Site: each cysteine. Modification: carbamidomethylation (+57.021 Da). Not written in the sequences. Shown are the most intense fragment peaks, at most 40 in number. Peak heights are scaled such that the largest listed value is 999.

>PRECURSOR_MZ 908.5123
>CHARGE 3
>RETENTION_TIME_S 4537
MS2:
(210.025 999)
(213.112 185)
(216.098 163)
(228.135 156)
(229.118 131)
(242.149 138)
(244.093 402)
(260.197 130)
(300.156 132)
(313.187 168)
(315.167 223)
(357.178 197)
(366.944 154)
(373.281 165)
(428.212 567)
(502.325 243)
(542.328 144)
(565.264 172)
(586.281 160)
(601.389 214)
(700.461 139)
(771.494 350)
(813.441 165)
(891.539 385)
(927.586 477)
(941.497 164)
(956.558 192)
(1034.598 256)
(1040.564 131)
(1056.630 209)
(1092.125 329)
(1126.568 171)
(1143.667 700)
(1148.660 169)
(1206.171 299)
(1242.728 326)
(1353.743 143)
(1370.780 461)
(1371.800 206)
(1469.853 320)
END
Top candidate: ALQDIDGVSNLKVQVSEGVAVVELLK
Estimated probability: 99%
Modified residues: none | Calculated monoisotopic mass: 2722.5117 Da | Intensity explained: 71% | Bond coverage: 18 of 25 | Species: Arabidopsis thaliana
Fragment assignments: int. QD-CO (216.10) | int. NL (228.14) | int. DI (229.12) | int. LQ (242.15) | int. QD (244.09) | y2 (260.20) | b3 (313.19) | int. SNL (315.17) | int. LQD (357.18) | y3 (373.28) | b4 (428.21) | y4 (502.33) | y5 (601.39) | y6 (700.46) | y7 (771.49) | y9 (927.59) | y18 2+ (956.56) | y20 2+ (1034.60) | y10 (1056.63) | y21 2+ (1092.13) | b11 (1126.57) | y11 (1143.67) | y22 2+ (1148.66) | y23 2+ (1206.17) | y12 (1242.73) | b13 (1353.74) | y13 (1370.78) | y14 (1469.85)

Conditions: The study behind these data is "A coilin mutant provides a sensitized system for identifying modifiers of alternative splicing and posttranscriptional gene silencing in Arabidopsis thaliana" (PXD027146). The sample is from Arabidopsis thaliana. Conditions of this sample: strain: Col-0; material: seedlings; time: 2 weeks old. Digest: trypsin. For these measurements the instrument was Q Exactive and fragmentation was done by HCD.